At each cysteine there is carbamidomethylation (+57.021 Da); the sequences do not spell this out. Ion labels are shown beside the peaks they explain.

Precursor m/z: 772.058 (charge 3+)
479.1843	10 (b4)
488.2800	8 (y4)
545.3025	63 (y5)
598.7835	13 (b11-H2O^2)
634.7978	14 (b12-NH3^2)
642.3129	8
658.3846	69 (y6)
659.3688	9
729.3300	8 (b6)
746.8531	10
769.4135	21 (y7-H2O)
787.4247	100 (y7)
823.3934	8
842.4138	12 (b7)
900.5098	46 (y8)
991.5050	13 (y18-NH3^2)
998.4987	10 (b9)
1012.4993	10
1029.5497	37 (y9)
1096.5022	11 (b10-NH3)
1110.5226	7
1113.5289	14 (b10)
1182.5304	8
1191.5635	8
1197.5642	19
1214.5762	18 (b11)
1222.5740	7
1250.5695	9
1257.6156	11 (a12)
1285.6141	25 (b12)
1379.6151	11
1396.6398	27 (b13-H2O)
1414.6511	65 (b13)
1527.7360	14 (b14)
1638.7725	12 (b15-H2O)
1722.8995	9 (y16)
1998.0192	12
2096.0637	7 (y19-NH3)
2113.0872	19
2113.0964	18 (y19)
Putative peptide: SNNYIHIGVDTAELELGNNLK, probability 99%
PTMs: none
Chemical formula: C100H160N28O35
Explained intensity: 82%
Observed mass: 2313.152 Da
Residues the ladder does not order: S1-N2, N3-Y4, G8-V9, N18-K21

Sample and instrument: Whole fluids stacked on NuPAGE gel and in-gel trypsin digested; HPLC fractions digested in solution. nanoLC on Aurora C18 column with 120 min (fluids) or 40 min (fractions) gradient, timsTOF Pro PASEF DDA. Protein digestion was performed with trypsin. Instrument used: timsTOF Pro.